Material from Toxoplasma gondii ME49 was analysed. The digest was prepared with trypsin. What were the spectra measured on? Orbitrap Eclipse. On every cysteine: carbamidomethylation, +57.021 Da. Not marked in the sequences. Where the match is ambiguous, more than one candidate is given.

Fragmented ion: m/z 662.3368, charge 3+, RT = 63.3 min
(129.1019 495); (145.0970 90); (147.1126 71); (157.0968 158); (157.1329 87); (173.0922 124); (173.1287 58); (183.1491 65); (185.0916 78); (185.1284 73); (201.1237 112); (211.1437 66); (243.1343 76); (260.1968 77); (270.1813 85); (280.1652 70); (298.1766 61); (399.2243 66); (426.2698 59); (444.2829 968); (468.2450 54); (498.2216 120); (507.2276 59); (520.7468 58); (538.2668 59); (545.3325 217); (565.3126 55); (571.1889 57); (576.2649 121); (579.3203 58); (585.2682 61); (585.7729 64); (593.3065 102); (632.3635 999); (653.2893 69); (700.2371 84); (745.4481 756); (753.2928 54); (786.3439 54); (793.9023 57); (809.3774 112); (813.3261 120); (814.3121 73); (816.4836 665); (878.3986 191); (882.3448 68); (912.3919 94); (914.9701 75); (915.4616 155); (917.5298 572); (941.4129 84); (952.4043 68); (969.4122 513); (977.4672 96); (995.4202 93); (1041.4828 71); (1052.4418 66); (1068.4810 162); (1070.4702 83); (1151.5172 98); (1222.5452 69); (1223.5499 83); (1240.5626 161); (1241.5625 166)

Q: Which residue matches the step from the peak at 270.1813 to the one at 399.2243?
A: Difference 129.0430, in line with glutamate (E) (residue mass 129.0426).

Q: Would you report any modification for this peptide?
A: No modifications to list.

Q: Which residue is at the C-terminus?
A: Lysine, i.e. K.

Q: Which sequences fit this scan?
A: GVLEGHTDCVTAISTPSLK
Confidence in the match: 99%
Close rivals: -

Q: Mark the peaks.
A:
129.1019,a2
145.0970,int(TA-CO)
147.1126,y1
157.0968,b2
157.1329,int(AI-CO)
173.0922,int(TA)
173.1287,int(VT-CO)
185.0916,int(PS)
185.1284,int(AI)
201.1237,int(VT)
243.1343,int(LE)
260.1968,y2
270.1813,b3
280.1652,int(PSL-H2O)
298.1766,int(PSL)
399.2243,b4
426.2698,y4-H2O
444.2829,y4
545.3325,y5
565.3126,a6
576.2649,b11-H2O++
585.2682,b11++
585.7729,b11++ 13C
593.3065,b6
632.3635,y6
745.4481,y7
793.9023,y15++
809.3774,b8
816.4836,y8
914.9701,y17++
917.5298,y9
941.4129,a9
969.4122,b9
1068.4810,b10
1151.5172,b11-H2O
1222.5452,b12-H2O
1223.5499,b12-H2O 13C
1240.5626,b12
1241.5625,b12 13C

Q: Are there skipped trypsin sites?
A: No missed sites.

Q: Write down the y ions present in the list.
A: y1, y2, y4, y5, y6, y7, y8, y9, y15 and y17.

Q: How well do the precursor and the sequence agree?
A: Expected m/z 662.3385; deviation -2.5 ppm.